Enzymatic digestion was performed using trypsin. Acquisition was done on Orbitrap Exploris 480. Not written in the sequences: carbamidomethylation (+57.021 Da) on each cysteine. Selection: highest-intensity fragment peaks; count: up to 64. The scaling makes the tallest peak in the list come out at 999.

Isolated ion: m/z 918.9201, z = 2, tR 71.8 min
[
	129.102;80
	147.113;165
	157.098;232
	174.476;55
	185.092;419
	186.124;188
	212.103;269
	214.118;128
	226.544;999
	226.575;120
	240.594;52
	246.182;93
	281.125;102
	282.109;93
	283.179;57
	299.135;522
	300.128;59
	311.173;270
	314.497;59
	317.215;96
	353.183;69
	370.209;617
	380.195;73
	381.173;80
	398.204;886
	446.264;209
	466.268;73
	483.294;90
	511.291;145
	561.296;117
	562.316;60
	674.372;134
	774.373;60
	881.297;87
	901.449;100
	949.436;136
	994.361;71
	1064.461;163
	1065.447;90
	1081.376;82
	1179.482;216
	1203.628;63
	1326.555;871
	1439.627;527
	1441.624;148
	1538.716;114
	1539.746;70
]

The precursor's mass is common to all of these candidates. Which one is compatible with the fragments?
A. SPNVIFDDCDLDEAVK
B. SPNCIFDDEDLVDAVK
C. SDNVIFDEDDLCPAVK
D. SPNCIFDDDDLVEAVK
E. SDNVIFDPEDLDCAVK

Answer: A
Matched b and y ions by option: 16 for A, 6 for B, 3 for C, 7 for D and 4 for E.

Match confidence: 99%
Ions assigned: 147.11 y(1), 246.18 y(2), 317.22 y(3), 446.26 y(4), 561.30 y(5), 674.37 y(6), 949.44 y(8), 1064.46 y(9), 1179.48 y(10), 1326.56 y(11), 1439.63 y(12), 1538.72 y(13), 185.09 b(2), 299.14 b(3), 398.20 b(4), 511.29 b(5), 129.10 y(1)-H2O, 281.13 b(3)-H2O, 282.11 b(3)-NH3, 380.20 b(4)-H2O, 381.17 b(4)-NH3, 157.10 a(2), 370.21 a(4), 483.29 a(5), 186.12 int NV-CO, 212.10 int PN, 214.12 int NV, 311.17 int PNV